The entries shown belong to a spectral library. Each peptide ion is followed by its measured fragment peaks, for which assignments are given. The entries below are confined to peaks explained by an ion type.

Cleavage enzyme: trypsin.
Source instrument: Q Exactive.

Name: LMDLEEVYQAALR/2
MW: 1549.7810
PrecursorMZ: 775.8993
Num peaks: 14
358.164 37 int(DLE)
359.245 12 y3
360.159 41 b3
430.278 8 y4
487.201 15 int(DLEE)
489.201 24 int(MDLE)
558.336 18 y5
584.274 10 b5-H2O
721.403 66 y6
820.471 55 y7
949.512 100 y8
1060.534 7 y9-H2O
1078.554 30 y9
1306.667 8 y11
Reliability: 99%

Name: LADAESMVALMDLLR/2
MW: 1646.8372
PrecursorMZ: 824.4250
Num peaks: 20
300.161 14 b3
371.192 19 b4
387.152 13 int(ADAE)
401.292 7 y3
500.234 23 b5
516.319 15 y4
569.247 10 b6-H2O
587.272 16 b6
647.356 39 y5
700.295 17 b7-H2O
718.303 24 b7
760.435 49 y6
817.377 30 b8
831.472 100 y7
888.421 5 b9
930.539 80 y8
1061.580 45 y9
1148.616 52 y10
1330.691 5 y12-H2O
1647.843 46 p
Reliability: 99%